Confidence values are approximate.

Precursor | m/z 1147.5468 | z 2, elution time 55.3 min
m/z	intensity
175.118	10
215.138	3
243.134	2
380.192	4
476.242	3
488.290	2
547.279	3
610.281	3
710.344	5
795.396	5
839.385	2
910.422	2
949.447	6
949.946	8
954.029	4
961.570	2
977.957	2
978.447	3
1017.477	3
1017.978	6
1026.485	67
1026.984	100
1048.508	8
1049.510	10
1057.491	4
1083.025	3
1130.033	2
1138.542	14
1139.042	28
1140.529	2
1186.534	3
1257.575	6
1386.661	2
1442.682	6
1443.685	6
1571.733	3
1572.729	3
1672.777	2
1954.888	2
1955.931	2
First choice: ELPGPQTEGKAEFAEYASVDR
Confidence: high
Competing matches: -
Modified residues: none
Chemical formula: C100H152N26O36
Calculated mass: 2293.0863 Da
Error: -3.1 ppm
Matched intensity: 88%
Backbone bonds with an ion: 16 of 20
Protein's organism: Homo sapiens
Measured neutral mass: 2293.079 Da
Identified fragments: {"y1": 175.118, "a2": 215.138, "b2": 243.134, "int. PGPQ": 380.192, "y4": 476.242, "y5": 547.279, "int. PGPQTE": 610.281, "y6": 710.344, "y7": 839.385, "y8": 910.422, "y17++": 949.447, "y17++ M+1": 949.946, "y18++": 977.957, "y19-H2O++": 1017.477, "y19-NH3++": 1017.978, "y19++": 1026.485, "y19++ M+1": 1026.984, "y9": 1057.491, "y20++": 1083.025, "precursor-H2O++": 1138.542, "precursor-NH3++": 1139.042, "y10": 1186.534, "y11": 1257.575, "y13": 1442.682, "y13 M+1": 1443.685, "y14": 1571.733, "y14 M+1": 1572.729, "y15": 1672.777, "y18": 1954.888}

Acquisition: Sample from Homo sapiens. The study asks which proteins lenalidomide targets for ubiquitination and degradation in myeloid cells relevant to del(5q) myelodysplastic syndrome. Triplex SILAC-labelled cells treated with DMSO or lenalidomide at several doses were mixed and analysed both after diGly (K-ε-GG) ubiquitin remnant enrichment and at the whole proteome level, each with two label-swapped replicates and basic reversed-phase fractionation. Sample details: extract: whole proteome; method: triplex SILAC (light/medium/heavy), basic reversed-phase fractionation, Q Exactive; silac mix: light lenalidomide 1 uM, medium lenalidomide 10 uM, heavy DMSO; fraction: 17. The proteins were cleaved with trypsin. The experiment used HCD for fragmentation.